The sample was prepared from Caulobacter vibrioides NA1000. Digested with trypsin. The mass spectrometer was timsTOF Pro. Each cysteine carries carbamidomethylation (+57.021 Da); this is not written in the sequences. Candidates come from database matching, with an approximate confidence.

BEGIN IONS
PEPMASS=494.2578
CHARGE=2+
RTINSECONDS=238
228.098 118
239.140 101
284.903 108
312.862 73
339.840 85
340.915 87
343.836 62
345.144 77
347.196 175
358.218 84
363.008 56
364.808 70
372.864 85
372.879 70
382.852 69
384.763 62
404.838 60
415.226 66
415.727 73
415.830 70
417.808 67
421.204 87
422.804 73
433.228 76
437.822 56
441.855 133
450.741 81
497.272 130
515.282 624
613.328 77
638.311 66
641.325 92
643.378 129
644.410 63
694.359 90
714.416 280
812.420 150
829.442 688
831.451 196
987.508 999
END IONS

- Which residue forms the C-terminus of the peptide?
  The residue is lysine (K).

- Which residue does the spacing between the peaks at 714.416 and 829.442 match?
  Measured gap 115.026 versus residue mass 115.027: a match to aspartate (D).

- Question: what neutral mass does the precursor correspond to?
  The value is 986.501 Da, the product of (m/z − 1.00728) and 2.

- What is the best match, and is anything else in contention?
  SADAKPAAEK (0.99)

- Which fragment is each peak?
  347.196 [y3 +AEK] | 515.282 [y5 +PA] | 643.378 [y6 +K] | 714.416 [y7 +A] | 829.442 [y8 +D] | 415.226 [y8++] | 450.741 [y9++ +A] | 345.144 [b4] | 641.325 [b7 +KPA] | 421.204 [b9++ +AE] | 497.272 [y5-H2O] | 812.420 [y8-NH3] | 694.359 [b8-H2O] | 613.328 [a7] | 987.508 [parent]

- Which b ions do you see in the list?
  b4, b7 and b9.

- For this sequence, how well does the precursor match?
  The error is -2.3 ppm relative to the theoretical m/z of 494.2589.

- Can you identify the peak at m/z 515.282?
  The peak at m/z 515.282 is y5: the last 5 residues (PAAEK), charge 1+.

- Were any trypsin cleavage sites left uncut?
  No missed sites.